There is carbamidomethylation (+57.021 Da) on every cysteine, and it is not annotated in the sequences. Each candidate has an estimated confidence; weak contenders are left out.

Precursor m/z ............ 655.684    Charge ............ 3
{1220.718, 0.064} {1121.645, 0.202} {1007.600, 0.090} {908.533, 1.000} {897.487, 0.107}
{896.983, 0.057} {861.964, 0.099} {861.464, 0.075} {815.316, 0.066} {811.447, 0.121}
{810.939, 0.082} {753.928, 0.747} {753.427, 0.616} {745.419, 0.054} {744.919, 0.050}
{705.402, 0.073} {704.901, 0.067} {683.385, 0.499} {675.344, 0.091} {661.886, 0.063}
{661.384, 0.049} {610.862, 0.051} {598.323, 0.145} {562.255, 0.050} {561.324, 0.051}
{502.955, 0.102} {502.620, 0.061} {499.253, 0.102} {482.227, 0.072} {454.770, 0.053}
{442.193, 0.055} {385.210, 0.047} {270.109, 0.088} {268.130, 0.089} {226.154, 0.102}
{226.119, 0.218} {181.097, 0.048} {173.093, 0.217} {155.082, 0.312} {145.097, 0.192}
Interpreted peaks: [(683.385, "y7+"), (908.533, "y9+ +PK"), (454.770, "y9++"), (1007.600, "y10+ +V"), (1121.645, "y11+ +N"), (561.324, "y11++"), (1220.718, "y12+ +V"), (610.862, "y12++"), (661.384, "y13++ +T"), (704.901, "y14++ +S"), (753.427, "y15++ +P"), (810.939, "y16++ +D"), (861.464, "y17++ +T"), (896.983, "y18++ +A"), (598.323, "y18+++"), (173.093, "b2+ +AT"), (744.919, "y15-NH3++"), (155.082, "b2-H2O+"), (226.119, "b3-H2O+"), (442.193, "b5-H2O+"), (145.097, "a2+"), (226.154, "internal-PK"), (385.210, "internal-PSTV"), (499.253, "internal-PSTVN"), (661.886, "y13++ isotope"), (705.402, "y14++ isotope"), (745.419, "y15-NH3++ isotope"), (753.928, "y15++ isotope"), (811.447, "y16++ isotope"), (861.964, "y17++ isotope"), (897.487, "y18++ isotope")]
Best match: ATATDPSTVNVPKPGPLSGR, confident, 99%
Calculated mass: 1964.0327 Da
Bonds covered: 11 of 19
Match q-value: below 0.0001
Protein: NADH-ubiquinone oxidoreductase 24 kDa subunit, mitochondrial (FUG_LOCUS35063, A0A4U9EL48)
Protein positions: 258-277
Organism: Gibberella zeae
Precursor neutral mass: 1964.030 Da
Order not fixed by the main ion series: A1-T2, P12-K13, P14-R20

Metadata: The sample material stems from Fusarium graminearum. Sample conditions: extract: stress granule-enriched fraction. The enzyme used for digestion was trypsin. The instrument in this experiment was Q Exactive.